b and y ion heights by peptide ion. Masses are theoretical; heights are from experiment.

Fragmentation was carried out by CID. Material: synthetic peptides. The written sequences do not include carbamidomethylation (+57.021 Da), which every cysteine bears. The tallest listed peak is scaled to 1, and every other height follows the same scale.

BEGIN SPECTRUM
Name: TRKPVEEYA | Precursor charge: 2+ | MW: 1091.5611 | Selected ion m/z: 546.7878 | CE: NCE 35
242.156[0.01] b4^2+; 253.118[0.12] y2; 258.156[0.07] b2; 356.211[0.06] b6^2+; 382.161[0.01] y3;
386.251[0.10] b3; 420.732[0.14] b7^2+; 483.304[0.02] b4; 496.264[0.05] y8^2+; 502.264[1.00] b8^2+;
511.203[0.19] y4; 582.372[0.17] b5; 610.272[0.02] y5; 707.325[0.06] y6; 711.415[0.29] b6;
835.420[0.04] y7; 840.457[0.29] b7
END SPECTRUM

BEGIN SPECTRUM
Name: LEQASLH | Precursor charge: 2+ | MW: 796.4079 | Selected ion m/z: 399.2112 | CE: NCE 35
156.077[0.03] y1; 243.134[0.70] b2; 269.161[0.08] y2; 278.148[0.15] y5^2+; 342.669[0.09] y6^2+;
356.193[0.12] y3; 371.193[0.14] b3; 427.230[0.25] y4; 442.230[0.05] b4; 555.289[1.00] y5;
642.346[0.02] b6; 684.331[0.10] y6
END SPECTRUM

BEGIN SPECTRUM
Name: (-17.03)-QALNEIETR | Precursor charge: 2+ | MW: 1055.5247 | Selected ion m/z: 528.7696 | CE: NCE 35
175.119[0.09] y1; 183.076[0.01] b2; 276.167[0.37] y2; 296.160[0.09] b3; 324.172[0.02] y5^2+;
381.193[0.08] y6^2+; 405.209[1.00] y3; 410.203[0.20] b4; 437.735[0.16] y7^2+; 473.254[0.05] y8^2+;
518.293[0.75] y4; 539.246[0.73] b5; 647.336[0.35] y5; 652.330[0.58] b6; 761.379[0.20] y6;
781.373[0.21] b7; 882.420[0.08] b8
END SPECTRUM

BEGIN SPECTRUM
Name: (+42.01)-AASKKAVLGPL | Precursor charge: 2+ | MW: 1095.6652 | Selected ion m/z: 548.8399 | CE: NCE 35
185.092[0.07] b2; 229.155[0.96] y2; 272.124[0.07] b3; 286.176[0.56] y3; 349.713[0.01] b7^2+;
399.260[0.19] y4; 400.219[0.05] b4; 413.281[0.05] y8^2+; 456.797[0.32] y9^2+; 483.293[0.14] b10^2+;
492.316[0.91] y10^2+; 498.329[0.08] y5; 528.314[0.11] b5; 569.366[0.04] y6; 599.351[0.15] b6;
697.461[0.41] y7; 698.420[0.84] b7; 811.504[1.00] b8; 825.556[0.19] y8; 868.525[0.77] b9;
912.588[0.13] y9; 965.578[0.02] b10; 983.625[0.04] y10
END SPECTRUM

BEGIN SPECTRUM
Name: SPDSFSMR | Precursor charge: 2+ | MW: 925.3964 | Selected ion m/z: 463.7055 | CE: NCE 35
175.119[0.10] y1; 185.092[0.20] b2; 270.634[0.02] y4^2+; 300.119[0.22] b3; 306.159[0.05] y2;
314.150[0.01] y5^2+; 371.663[0.06] y6^2+; 387.151[0.12] b4; 393.191[0.32] y3; 420.189[1.00] y7^2+;
534.219[0.05] b5; 540.260[0.38] y4; 621.251[0.02] b6; 627.292[0.48] y5; 742.319[0.75] y6;
752.292[0.06] b7; 839.372[0.03] y7
END SPECTRUM

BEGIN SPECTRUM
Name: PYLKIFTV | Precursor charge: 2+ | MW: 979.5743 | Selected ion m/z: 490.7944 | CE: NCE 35
219.134[0.13] y2; 261.123[0.41] b2; 366.202[0.05] y3; 374.207[0.43] b3; 381.731[0.02] b6^2+;
432.255[0.24] b7^2+; 442.268[0.12] y7^2+; 479.286[0.02] y4; 502.302[0.07] b4; 607.381[0.22] y5;
615.386[0.10] b5; 720.465[1.00] y6; 762.455[0.18] b6; 863.503[0.15] b7; 883.529[0.24] y7
END SPECTRUM

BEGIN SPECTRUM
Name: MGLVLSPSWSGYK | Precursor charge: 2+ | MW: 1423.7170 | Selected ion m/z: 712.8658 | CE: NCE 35
302.153[0.19] b3; 367.198[0.02] y3; 401.222[0.18] b4; 454.230[0.04] y4; 514.306[0.26] b5;
562.293[0.02] y10^2+; 601.338[0.16] b6; 618.835[0.04] y11^2+; 640.309[0.02] y5; 647.346[0.01] y12^2+;
698.391[0.01] b7; 727.341[0.02] y6; 785.423[0.01] b8; 824.394[0.65] y7; 911.426[1.00] y8;
971.502[0.03] b9; 1024.510[0.79] y9; 1058.534[0.01] b10; 1123.578[0.18] y10; 1278.619[0.04] b12;
1293.684[0.01] y12
END SPECTRUM

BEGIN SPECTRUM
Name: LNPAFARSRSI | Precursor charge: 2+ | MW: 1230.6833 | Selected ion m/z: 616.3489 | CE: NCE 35
228.134[0.03] b2; 429.235[0.02] b8^2+; 462.267[0.03] y4; 502.785[0.15] y9^2+; 507.286[0.07] b9^2+;
550.802[0.05] b10^2+; 559.807[1.00] y10^2+; 770.431[0.01] b7; 1004.564[0.01] y9
END SPECTRUM

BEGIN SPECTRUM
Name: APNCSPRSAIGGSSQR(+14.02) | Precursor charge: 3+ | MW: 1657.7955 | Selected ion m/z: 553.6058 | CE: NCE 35
274.643[0.02] y5^2+; 359.696[0.01] y7^2+; 404.225[0.02] y3; 435.698[0.03] b8^2+; 443.171[0.03] b4;
471.217[0.09] b9^2+; 491.257[0.04] y4; 516.781[0.03] y10^2+; 527.759[0.10] b10^2+; 530.203[1.00] b5;
548.279[0.11] y5; 565.307[0.14] y11^2+; 584.780[0.01] b12^2+; 605.300[0.22] y6; 608.823[0.19] y12^2+;
627.255[0.05] b6; 688.839[0.18] y13^2+; 718.384[0.05] y7; 745.860[0.59] y14^2+; 794.386[0.02] y15^2+;
941.426[0.03] b9
END SPECTRUM

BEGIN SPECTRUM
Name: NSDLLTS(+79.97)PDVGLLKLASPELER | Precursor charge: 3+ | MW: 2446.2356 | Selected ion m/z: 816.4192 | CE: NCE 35
317.109[0.10] b3; 401.209[0.01] y7^2+; 417.246[0.02] y3; 430.193[0.12] b4; 521.798[0.06] y9^2+;
543.277[0.15] b5; 546.288[0.01] y4; 578.340[0.04] y10^2+; 634.882[0.02] y11^2+; 643.341[0.15] y5;
644.325[0.11] b6; 663.393[0.20] y12^2+; 712.927[0.15] y13^2+; 730.373[0.18] y6; 767.382[0.02] b14^2+;
770.441[0.05] y14^2+; 801.410[0.18] y7; 818.967[0.07] y15^2+; 859.442[0.03] b16^2+; 902.466[0.41] y16^2+;
914.494[0.13] y8; 951.485[0.09] b18^2+; 952.990[1.00] y17^2+; 1009.532[0.68] y18^2+; 1023.403[0.01] b9;
1042.589[0.04] y9; 1066.074[0.22] y19^2+; 1122.471[0.01] b10; 1123.588[0.18] y20^2+; 1137.069[0.01] b21^2+;
1155.673[0.02] y10; 1325.779[0.02] y12; 1405.661[0.01] b13; 1424.847[0.01] y13
END SPECTRUM

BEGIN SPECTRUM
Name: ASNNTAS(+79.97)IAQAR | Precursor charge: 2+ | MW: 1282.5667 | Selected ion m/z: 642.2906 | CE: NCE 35
246.156[0.28] y2; 273.119[0.04] b3; 363.171[0.01] y6^2+; 374.215[0.61] y3; 387.162[0.12] b4;
398.689[0.03] y7^2+; 445.252[1.00] y4; 488.210[0.25] b5; 506.235[0.06] y9^2+; 558.336[0.21] y5;
559.247[0.21] b6; 563.256[0.37] y10^2+; 606.772[0.11] y11^2+; 725.334[0.52] y6; 726.245[0.12] b7;
796.371[0.38] y7; 839.329[0.06] b8; 897.419[0.24] y8; 910.367[0.06] b9; 1011.462[0.19] y9;
1038.425[0.11] b10; 1109.462[0.10] b11; 1125.505[0.02] y10
END SPECTRUM

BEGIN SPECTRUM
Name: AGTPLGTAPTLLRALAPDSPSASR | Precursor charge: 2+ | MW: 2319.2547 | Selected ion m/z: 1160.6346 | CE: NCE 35
517.273[0.04] y5; 604.305[1.00] y6; 719.332[0.01] y7; 816.385[0.10] y8; 826.460[0.03] y16^2+;
861.979[0.04] y17^2+; 887.422[0.05] y9; 912.502[0.02] y18^2+; 941.013[0.01] y19^2+; 1000.506[0.03] y10;
1046.081[0.07] y21^2+; 1071.543[0.06] y11; 1073.579[0.01] b23^2+; 1096.605[0.04] y22^2+; 1125.116[0.01] y23^2+;
1249.726[0.04] b13; 1320.763[0.02] b14; 1433.848[0.05] b15; 1504.885[0.10] b16; 1716.964[0.95] b18;
1803.996[0.03] b19
END SPECTRUM

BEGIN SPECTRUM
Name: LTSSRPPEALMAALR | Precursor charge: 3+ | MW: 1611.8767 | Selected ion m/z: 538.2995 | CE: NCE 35
215.139[0.06] b2; 359.240[0.02] y3; 430.277[0.05] y4; 470.248[0.02] b9^2+; 526.790[0.77] b10^2+;
561.318[0.06] y5; 592.311[0.05] b11^2+; 612.848[0.01] y11^2+; 627.829[0.03] b12^2+; 656.364[0.05] y12^2+;
699.880[1.00] y13^2+; 750.404[0.12] y14^2+
END SPECTRUM